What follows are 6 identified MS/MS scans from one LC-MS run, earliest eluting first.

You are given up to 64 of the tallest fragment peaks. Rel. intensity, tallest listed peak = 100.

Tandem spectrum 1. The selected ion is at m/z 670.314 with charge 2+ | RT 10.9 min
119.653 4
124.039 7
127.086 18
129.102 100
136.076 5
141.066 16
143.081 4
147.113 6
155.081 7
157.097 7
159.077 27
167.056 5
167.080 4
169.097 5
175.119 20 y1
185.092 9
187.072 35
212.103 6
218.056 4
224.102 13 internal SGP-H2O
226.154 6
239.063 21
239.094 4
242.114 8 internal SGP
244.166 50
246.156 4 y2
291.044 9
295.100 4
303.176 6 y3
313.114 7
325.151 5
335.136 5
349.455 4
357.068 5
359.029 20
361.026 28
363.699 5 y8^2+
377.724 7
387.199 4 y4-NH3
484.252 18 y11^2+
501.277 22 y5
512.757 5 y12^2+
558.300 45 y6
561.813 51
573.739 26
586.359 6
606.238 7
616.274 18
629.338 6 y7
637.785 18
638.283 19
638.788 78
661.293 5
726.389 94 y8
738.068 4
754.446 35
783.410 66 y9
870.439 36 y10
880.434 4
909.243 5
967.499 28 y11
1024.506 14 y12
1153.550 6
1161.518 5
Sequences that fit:
1. [Acetyl]-GESGPSGPAGPTGAR | 0.98
Mods: acetylation on the N-terminus
Observed mass: 1338.613 Da
Order not shown by the fragments: G1-S3, P11-T12

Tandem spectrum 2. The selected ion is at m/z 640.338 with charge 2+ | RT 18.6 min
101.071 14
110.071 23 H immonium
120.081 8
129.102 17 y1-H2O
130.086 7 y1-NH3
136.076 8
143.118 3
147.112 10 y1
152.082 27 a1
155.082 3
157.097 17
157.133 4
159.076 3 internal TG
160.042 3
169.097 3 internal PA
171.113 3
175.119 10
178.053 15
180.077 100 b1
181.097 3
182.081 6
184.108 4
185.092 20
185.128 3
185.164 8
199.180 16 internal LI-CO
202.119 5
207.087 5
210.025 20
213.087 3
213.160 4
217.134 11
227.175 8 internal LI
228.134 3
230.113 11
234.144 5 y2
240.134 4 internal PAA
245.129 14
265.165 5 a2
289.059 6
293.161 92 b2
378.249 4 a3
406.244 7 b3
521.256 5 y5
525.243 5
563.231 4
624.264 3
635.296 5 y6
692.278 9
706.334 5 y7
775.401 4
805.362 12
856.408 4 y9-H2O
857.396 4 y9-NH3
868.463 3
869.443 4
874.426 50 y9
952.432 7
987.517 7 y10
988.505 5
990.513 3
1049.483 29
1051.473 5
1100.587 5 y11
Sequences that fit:
1. [Acetyl]-HLIPAANTGESK | 0.99
Mods: acetylation on the N-terminus
Observed mass: 1278.661 Da
Order not shown by the fragments: P4-A5, T8-E10

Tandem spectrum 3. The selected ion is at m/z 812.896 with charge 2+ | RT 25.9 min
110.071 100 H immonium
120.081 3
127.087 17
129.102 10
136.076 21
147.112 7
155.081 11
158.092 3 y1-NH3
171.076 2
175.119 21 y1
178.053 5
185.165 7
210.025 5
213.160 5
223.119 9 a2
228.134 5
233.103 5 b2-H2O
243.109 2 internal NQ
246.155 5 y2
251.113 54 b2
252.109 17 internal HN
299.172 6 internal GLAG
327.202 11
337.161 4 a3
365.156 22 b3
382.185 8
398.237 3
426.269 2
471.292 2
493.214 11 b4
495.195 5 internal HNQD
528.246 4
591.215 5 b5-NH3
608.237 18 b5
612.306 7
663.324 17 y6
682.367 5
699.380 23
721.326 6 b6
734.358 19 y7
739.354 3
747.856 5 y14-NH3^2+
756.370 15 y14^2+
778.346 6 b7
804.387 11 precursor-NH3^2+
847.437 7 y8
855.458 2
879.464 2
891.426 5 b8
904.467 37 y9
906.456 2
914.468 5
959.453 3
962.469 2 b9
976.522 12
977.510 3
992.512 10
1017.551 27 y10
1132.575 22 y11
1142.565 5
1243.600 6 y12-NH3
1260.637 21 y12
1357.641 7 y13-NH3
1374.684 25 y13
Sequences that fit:
1. [Acetyl]-AHNQDLGLAGSC[Carbamidomethyl]LAR | 0.99
Mods: acetylation on the N-terminus and carbamidomethylation on C12
Observed mass: 1623.777 Da
Order not shown by the fragments: G10-L13

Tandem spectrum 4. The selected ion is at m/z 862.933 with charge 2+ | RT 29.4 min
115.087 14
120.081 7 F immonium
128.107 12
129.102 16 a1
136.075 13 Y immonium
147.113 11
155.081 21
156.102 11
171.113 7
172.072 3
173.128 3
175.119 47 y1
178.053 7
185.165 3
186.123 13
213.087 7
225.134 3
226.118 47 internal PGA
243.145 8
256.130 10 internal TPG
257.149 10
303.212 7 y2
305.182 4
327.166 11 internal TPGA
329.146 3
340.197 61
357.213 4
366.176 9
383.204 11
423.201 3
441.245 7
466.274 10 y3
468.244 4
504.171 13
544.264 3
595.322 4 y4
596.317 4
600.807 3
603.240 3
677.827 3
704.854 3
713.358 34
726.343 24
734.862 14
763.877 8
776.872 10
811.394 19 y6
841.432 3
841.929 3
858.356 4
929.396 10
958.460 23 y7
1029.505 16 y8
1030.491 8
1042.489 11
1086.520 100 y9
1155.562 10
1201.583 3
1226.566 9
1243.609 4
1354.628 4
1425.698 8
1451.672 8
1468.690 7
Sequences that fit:
1. [Carbamyl]-ITPGARGAFSEEYKR | 0.90
Mods: carbamylation on the N-terminus
Observed mass: 1723.851 Da
Order not shown by the fragments: I1-R6, S10-E11

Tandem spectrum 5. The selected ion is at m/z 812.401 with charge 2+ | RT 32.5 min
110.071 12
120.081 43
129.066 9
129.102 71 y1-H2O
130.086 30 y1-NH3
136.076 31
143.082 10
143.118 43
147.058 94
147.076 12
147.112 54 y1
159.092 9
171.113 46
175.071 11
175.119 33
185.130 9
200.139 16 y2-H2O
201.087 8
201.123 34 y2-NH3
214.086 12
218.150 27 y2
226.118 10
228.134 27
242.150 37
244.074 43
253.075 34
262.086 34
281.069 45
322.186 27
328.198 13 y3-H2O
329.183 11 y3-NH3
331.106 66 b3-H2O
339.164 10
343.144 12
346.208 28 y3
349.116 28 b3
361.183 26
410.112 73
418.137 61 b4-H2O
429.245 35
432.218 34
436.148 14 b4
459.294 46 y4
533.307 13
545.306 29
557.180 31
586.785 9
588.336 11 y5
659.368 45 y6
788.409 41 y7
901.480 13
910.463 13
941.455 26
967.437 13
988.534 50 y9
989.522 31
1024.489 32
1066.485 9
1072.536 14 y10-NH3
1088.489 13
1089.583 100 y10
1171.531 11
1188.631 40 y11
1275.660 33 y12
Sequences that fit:
1. [Carbamyl]-SSMSVTSLEAELQAK | 0.95
Mods: carbamylation on the N-terminus
Observed mass: 1622.787 Da
Order not shown by the fragments: S1-M3, S7-L8

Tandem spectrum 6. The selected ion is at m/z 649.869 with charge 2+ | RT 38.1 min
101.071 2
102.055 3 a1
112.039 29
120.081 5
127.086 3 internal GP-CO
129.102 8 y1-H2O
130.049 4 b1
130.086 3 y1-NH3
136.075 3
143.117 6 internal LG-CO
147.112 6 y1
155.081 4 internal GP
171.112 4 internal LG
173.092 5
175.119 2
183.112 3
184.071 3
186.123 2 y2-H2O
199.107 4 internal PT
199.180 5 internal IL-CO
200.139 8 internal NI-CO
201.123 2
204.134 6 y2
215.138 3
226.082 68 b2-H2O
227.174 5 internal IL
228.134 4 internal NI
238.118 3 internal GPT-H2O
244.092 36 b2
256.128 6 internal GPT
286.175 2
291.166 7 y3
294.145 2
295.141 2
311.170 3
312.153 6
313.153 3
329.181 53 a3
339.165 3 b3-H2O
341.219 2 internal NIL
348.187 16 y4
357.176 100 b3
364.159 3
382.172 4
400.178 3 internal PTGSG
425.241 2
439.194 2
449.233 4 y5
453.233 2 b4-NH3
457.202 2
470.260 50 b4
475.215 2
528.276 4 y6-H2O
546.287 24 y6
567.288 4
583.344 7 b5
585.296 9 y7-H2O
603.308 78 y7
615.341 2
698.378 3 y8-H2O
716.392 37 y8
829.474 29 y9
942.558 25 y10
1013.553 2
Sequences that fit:
1. [Acetyl]-SNILLLGPTGSGK | 0.99
Mods: acetylation on the N-terminus
Observed mass: 1297.723 Da
Order not shown by the fragments: none

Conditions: Organism(s): Homo sapiens. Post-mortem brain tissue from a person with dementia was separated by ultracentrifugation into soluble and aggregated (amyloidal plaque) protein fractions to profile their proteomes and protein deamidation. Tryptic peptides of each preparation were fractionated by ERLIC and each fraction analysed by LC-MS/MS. Sample conditions: run type: fraction series; material: post-mortem brain tissue; clinical group: dementia; fraction: ERLIC fraction 05. Digestion protease: trypsin. Fragment ions were generated by HCD.